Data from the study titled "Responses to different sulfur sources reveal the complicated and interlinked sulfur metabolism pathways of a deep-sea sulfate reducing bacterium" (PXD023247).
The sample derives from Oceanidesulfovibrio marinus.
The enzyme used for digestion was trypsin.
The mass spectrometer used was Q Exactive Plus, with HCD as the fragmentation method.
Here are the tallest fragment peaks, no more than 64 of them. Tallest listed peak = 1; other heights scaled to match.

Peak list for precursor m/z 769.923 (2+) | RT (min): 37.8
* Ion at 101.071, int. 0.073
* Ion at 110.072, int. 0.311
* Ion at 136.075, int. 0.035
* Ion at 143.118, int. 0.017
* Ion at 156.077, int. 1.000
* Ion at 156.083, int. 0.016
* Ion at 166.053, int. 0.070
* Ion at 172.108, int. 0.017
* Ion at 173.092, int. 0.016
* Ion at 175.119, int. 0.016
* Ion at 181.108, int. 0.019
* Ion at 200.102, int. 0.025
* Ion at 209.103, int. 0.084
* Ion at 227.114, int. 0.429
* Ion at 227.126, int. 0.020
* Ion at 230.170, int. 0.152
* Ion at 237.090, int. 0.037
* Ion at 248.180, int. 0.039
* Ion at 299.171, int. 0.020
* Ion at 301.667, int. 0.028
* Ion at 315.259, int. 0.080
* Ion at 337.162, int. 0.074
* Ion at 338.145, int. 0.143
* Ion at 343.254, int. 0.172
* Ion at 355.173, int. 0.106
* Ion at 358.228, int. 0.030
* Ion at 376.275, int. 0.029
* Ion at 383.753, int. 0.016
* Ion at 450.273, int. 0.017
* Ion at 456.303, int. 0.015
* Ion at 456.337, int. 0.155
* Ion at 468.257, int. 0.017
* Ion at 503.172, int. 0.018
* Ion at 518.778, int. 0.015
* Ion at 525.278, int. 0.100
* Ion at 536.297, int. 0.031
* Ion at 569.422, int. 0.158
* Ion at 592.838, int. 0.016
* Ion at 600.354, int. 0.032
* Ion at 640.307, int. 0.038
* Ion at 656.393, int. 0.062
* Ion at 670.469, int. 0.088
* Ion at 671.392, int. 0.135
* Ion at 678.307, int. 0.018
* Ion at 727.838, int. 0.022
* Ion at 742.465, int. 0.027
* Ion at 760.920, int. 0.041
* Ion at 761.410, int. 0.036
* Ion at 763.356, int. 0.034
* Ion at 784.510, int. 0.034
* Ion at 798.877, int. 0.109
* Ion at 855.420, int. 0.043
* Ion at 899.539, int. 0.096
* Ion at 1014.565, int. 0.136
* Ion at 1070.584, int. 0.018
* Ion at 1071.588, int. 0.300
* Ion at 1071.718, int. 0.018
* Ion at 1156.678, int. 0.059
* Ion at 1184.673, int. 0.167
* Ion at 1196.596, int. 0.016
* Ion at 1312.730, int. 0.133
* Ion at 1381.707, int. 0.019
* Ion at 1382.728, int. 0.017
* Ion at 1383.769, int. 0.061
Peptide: [TMT6plex]-ILLTNDDGIQAH
Assignment confidence: 0.99
Alternative assignments: n/a
Share of listed intensity explained: 80%
Backbone bonds with an ion: 11 of 11
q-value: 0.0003
Order taken from the database: none
Annotation:
mz,ion
156.077,y1
227.114,y2
355.173,y3
468.257,y4
525.278,y5
640.307,y6
1196.596,y11
343.254,b1
456.337,b2
569.422,b3
670.469,b4
784.510,b5
899.539,b6
1014.565,b7
1071.588,b8
1184.673,b9
1312.730,b10
1383.769,b11
209.103,y2-H2O
337.162,y3-H2O
338.145,y3-NH3
315.259,a1
1156.678,a9
760.920,precursor-H2O++
761.410,precursor-NH3++
172.108,int(QA-CO)
200.102,int(QA)
299.171,int(GIQ)
101.071,imm. Q
110.072,imm. H
230.170,cleaved tag